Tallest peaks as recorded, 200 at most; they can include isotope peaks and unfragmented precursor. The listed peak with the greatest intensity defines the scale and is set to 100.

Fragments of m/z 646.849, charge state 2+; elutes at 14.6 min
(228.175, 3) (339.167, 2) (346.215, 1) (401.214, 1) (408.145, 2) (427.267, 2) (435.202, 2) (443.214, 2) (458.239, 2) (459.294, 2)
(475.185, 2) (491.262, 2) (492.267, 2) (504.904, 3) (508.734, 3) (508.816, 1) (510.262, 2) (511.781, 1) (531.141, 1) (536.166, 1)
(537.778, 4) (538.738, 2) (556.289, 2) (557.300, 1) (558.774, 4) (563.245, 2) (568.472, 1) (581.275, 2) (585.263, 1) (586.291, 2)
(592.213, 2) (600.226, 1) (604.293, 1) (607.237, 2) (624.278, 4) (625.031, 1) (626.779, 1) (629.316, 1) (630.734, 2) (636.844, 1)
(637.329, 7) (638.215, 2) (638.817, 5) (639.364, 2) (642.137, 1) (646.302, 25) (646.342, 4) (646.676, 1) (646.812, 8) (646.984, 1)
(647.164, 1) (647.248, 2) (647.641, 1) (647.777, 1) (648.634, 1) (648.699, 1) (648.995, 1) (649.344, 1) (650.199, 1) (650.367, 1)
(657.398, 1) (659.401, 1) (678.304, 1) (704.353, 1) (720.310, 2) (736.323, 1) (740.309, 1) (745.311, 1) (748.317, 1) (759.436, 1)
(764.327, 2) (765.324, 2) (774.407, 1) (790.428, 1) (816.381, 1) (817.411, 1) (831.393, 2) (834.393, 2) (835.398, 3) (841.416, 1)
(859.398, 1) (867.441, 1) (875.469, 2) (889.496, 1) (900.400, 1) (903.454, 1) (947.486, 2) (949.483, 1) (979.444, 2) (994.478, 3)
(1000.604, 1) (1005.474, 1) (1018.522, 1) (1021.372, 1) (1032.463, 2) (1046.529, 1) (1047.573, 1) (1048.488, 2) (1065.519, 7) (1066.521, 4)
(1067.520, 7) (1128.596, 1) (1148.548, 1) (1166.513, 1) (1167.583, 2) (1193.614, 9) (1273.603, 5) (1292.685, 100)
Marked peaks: 346.22 [y3]; 459.29 [y4]; 994.48 [y8]; 1065.52 [y9]; 1193.61 [y10]; 228.18 [b2]; 427.27 [b4]; 834.39 [b7]; 947.49 [b8]; 1018.52 [b9]; 557.30 [y5-NH3]; 1048.49 [y9-NH3]; 816.38 [b7-H2O]; 1292.69 [precursor]; 1066.52 [y9 13C]
Ranked matches:
- VKAQYEDIAQK (more likely than not, 70%)
Measured neutral mass: 1291.683 Da

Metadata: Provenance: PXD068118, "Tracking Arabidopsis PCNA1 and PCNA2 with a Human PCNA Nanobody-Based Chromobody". In terms of species, the sample is from Arabidopsis thaliana. The sample: material: flower buds; treatment: pull-down with RFP-Trap; extract: formaldehyde cross-linked RFP-Trap immunoprecipitate. For digestion, trypsin was used. Instrument | timsTOF Pro 2.